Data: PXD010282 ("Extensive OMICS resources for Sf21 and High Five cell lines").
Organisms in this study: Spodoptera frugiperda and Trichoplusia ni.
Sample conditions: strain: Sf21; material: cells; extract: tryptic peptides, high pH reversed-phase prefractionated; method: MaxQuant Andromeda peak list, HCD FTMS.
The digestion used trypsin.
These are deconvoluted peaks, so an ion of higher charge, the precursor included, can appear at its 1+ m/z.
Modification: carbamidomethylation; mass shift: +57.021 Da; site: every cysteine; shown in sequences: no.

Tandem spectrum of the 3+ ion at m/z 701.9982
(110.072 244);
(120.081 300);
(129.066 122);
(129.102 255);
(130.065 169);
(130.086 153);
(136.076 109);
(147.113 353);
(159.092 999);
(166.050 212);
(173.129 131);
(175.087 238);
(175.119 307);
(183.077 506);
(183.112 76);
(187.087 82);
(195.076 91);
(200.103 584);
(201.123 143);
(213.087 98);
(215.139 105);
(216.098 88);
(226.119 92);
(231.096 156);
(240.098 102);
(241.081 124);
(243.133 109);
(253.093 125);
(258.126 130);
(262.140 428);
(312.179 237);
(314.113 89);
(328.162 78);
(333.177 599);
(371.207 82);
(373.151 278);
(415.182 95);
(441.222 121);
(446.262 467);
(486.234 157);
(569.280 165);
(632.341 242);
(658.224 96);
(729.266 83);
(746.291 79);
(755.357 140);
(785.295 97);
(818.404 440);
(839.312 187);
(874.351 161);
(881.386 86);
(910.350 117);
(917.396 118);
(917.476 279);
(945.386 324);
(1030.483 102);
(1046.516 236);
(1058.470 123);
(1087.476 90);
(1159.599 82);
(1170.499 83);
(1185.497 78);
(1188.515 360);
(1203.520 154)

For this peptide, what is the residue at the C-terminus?
K, that is, lysine.

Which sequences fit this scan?
AQQFM(+15.99)HDALEVDAWLADK
Chance of being right: 99%

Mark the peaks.
147.113: y1+ | 262.140: y2+ | 333.177: y3+ | 446.262: y4+ | 632.341: y5+ | 818.404: y7+ | 917.476: y8+ | 1046.516: y9+ | 1159.599: y10+ | 200.103: b2+ | 328.162: b3+ | 874.351: b7+ | 945.386: b8+ | 1058.470: b9+ | 129.102: y1-H2O+ | 130.086: y1-NH3+ | 183.077: b2-NH3+ | 881.386: b8-CH4SO+ | 1170.499: b10-NH3+ | 917.396: a8+ | 1030.483: a9+ | 215.139: internal LE-CO | 243.133: internal LE | 253.093: internal HD | 258.126: internal AW | 371.207: internal AWL | 373.151: internal DAW | 415.182: internal EVDA | 486.234: internal DAWL | 110.072: immonium H | 120.081: immonium F | 159.092: immonium W

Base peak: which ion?
m/z 159.092 is assigned as immonium W, that is, the immonium ion of tryptophan.